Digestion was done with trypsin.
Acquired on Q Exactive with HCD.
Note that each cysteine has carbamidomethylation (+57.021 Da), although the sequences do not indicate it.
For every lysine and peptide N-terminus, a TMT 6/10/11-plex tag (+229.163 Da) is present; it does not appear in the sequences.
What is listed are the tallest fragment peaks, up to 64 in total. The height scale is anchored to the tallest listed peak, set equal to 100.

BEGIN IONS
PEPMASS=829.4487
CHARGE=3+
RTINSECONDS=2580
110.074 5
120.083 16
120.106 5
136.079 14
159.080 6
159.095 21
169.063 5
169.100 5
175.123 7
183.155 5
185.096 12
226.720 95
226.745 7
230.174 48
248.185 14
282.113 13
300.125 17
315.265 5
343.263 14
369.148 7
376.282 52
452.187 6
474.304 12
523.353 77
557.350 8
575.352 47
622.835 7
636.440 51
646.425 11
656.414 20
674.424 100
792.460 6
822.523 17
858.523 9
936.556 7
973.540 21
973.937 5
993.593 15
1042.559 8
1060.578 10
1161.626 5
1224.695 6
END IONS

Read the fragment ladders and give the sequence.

The 3+ precursor ion, m/z 829.4487, has neutral mass 2485.324 Da.

y ladder (C-terminus first), start = water + proton (19.018):
y1 376.282: +357.264 = K(+229.16)
y2 523.353: +147.071 = F
y3 636.440: +113.087 = L/I
y4 822.523: +186.083 = W
y5 936.556: +114.033 = N
y6 993.593: +57.037 = G
y? 1224.695: +231.102 = residues not identified by this step
The whole peptide (MH+) lies 1261.64 above the last y ion, matching residues not identified by this step

Series: b; read from: N-terminus; start: a proton (1.007):
b1 343.263: +342.256 = L/I with the terminal +229.16
b2 474.304: +131.041 = M
b3 575.352: +101.048 = T
b4 674.424: +99.072 = V
b6 858.523: +184.099 = a gap that may be P + S (this step gives no order)
b7 973.540: +115.017 = D
b8 1060.578: +87.038 = S
b9 1161.626: +101.048 = T

The complement of y 1224.695 lies 101.02 from b 1161.626: T

Sequence with mass gaps: LMTV<gap 184.099>DSTT<gap 231.102>GNWLFK. L stands for leucine or isoleucine, which have the same mass.

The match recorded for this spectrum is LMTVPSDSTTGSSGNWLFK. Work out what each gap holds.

184.099 = PS (calculated 184.085)
231.102 = GSS (calculated 231.086)
Total: 2485.293 Da calculated, 2485.324 Da from the precursor.

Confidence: near certain
Peak assignments: 674.424: b4+ | 523.353: y2+ | 376.282: y1+ | 636.440: y3+ | 230.174: intact tag | 575.352: b3+ | 159.095: immonium W | 973.540: b7+ | 656.414: b4-H2O+ | 300.125: int. PSD | 822.523: y4+ | 120.083: immonium F | 993.593: y6+ | 343.263: b1+ | 282.113: int. PSD-H2O | 474.304: b2+ | 185.096: int. PS | 646.425: a4+ | 1060.578: b8+ | 858.523: b6+ | 1042.559: b8-H2O+ | 557.350: b3-H2O+ | 936.556: y5+ | 159.080: int. TG | 1224.695: y9+ | 1161.626: b9+ | 315.265: a1+